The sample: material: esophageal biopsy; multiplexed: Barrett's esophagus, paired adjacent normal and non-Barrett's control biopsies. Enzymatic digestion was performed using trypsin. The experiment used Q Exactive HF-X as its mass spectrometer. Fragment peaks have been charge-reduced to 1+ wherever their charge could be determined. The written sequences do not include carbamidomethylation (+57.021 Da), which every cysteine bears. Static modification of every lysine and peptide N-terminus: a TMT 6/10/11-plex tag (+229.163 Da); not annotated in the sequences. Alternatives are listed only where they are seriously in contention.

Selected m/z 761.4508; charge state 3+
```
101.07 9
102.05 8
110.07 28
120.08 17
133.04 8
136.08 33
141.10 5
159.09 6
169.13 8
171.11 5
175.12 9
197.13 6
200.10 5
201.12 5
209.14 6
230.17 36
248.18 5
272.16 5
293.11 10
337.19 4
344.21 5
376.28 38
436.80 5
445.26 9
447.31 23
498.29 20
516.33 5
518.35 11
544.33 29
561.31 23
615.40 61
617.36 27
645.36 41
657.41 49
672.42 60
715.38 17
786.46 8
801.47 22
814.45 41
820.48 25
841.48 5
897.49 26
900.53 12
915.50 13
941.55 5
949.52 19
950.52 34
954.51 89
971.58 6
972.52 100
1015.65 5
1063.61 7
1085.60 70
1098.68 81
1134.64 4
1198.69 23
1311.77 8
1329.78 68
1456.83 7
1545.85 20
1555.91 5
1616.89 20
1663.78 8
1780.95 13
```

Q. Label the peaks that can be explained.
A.
y1: 376.28
y2: 447.31
y3: 518.35
y4: 615.40
y5: 672.42
y6: 801.47
y7: 900.53
y8: 971.58
b3: 561.31
b5: 715.38
b6: 814.45
b7: 915.50
b8: 972.52
b9: 1085.60
b10: 1198.69
b11: 1311.77
b7-H2O: 897.49
b8-H2O: 954.51
a6: 786.46
int(GL): 171.11
int(VT): 201.12
int(TGL): 272.16
Imm-E: 102.05
whole tag: 230.17

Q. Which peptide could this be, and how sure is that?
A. TTEPGVTGLLLAVEGPAAK 99%

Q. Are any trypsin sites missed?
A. No, none.